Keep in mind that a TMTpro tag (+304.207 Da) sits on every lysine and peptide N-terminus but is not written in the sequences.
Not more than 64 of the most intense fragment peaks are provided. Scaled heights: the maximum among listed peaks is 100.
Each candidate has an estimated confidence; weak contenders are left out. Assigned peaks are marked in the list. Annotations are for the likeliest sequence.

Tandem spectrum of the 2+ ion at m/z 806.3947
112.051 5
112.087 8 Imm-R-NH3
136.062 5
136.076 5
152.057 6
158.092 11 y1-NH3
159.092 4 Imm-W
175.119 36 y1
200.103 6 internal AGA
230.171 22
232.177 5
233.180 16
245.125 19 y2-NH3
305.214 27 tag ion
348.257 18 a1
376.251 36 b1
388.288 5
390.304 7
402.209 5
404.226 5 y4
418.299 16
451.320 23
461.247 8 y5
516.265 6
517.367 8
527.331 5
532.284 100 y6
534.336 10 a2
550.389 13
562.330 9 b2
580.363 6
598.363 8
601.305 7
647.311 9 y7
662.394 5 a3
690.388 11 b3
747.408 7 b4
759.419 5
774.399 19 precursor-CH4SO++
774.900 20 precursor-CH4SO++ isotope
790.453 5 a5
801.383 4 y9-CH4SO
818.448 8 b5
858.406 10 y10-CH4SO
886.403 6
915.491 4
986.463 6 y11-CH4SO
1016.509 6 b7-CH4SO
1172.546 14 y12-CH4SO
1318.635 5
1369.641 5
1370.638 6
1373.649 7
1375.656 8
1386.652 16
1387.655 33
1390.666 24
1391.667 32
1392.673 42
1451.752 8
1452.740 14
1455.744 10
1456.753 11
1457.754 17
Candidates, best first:
1. AWQGAM(ox)DAGAASR (99%)
Mods: oxidation on M6 | Explained intensity: 50% | Bonds covered: 10 of 12 | Protein match: Scaffold attachment factor B2 (SAFB2, Q14151) | Residues: 861-873 | Measured neutral mass: 1610.775 Da | Residues the ladder does not order: A10-S12

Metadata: Sample organism: Homo sapiens. Proteolysis was carried out with trypsin. These are HCD spectra acquired on Orbitrap Exploris 480.